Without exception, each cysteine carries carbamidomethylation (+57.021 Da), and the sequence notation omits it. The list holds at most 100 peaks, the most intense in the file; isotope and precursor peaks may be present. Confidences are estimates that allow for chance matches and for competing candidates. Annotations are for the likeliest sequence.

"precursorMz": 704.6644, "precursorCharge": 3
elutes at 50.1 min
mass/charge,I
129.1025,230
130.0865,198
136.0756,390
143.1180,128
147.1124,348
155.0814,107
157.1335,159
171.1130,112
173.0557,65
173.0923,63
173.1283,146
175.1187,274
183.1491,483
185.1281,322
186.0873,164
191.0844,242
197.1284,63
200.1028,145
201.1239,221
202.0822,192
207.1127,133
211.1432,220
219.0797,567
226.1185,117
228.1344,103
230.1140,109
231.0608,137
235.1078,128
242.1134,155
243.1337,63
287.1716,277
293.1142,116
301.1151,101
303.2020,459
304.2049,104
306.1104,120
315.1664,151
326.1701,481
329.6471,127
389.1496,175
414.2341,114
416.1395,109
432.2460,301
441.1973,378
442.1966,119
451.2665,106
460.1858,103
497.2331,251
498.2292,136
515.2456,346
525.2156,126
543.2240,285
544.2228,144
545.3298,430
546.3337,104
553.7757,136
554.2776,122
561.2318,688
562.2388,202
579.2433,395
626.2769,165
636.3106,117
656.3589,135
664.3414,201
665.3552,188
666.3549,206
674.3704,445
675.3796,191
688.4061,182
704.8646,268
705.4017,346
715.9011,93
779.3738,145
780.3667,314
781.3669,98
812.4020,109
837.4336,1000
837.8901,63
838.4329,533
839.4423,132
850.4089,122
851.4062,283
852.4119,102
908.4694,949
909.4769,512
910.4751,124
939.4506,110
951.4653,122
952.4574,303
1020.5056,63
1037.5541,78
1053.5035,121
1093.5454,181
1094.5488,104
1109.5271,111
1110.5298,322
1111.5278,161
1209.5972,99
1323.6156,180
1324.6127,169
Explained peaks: [(129.1025, "y1-H2O"), (130.0865, "y1-NH3"), (136.0756, "immonium Y"), (147.1124, "y1"), (155.0814, "b2-CH4SO"), (191.0844, "a2"), (219.0797, "b2"), (242.1134, "b3-CH4SO"), (301.1151, "internal DGQ"), (303.2020, "y3"), (304.2049, "y3+i"), (306.1104, "b3"), (326.1701, "internal PID"), (389.1496, "b4-H2O"), (414.2341, "y4-H2O"), (416.1395, "internal DDGQ"), (432.2460, "y4"), (441.1973, "internal PIDD"), (442.1966, "internal PIDD+i"), (460.1858, "b5-H2O"), (515.2456, "b6-CH4SO"), (545.3298, "y5"), (546.3337, "y5+i"), (561.2318, "b6-H2O"), (562.2388, "b6-H2O+i"), (579.2433, "b6"), (626.2769, "internal PIDDGQ"), (656.3589, "y6-H2O"), (674.3704, "y6"), (675.3796, "y6+i"), (837.4336, "y7"), (838.4329, "y7+i"), (839.4423, "y7+2i"), (908.4694, "y8"), (909.4769, "y8+i"), (910.4751, "y8+2i"), (1093.5454, "y10"), (1094.5488, "y10+i")]
First choice: M(ox)ASTATPIDDGQAYELEGVK - 0.99
Molecular formula: C89H142N22O35S
Precursor mass error: -0.7 ppm
Bond coverage: 11 of 19
From protein: Probable acyl-CoA dehydrogenase FadE10 (fadE10, P9WQF7)
Residues: 182-201
Organism: Mycobacterium tuberculosis
Neutral mass: 2110.971 Da
Residues whose order the peaks leave open: M1-A2, T4-T6, P7-D10, G11-Q12, G18-V19

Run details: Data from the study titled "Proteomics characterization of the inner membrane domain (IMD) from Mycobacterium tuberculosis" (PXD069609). Sampled organism(s): Mycobacterium tuberculosis TBR27. Sample details: material: inner membrane domain fraction; medium: Middlebrook 7H9 with OADC. Protease for the digest: trypsin. Acquisition instrument: Q Exactive.